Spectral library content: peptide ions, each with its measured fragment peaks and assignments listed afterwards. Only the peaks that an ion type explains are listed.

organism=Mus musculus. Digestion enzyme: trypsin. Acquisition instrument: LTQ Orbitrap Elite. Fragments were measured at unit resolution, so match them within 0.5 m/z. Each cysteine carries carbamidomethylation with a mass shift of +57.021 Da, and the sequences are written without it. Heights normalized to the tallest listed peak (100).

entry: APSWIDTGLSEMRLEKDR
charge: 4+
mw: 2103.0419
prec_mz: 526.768
peak_mz: [582.51, 646.37, 667.50, 828.43]
rel_int: [100, 53, 16, 9]
label: ["y9^2", "y16^3", "y11^2", "b8"]
Chance of being right: 99%

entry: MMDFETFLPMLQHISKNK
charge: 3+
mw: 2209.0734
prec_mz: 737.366
peak_mz: [598.42, 728.67, 778.94, 843.57, 917.08, 974.75, 1040.27]
rel_int: [10, 9, 10, 13, 17, 100, 19]
label: ["y10^2", "y12^2", "y13^2", "y14^2", "y15^2", "y16^2", "y17^2"]
Chance of being right: 99%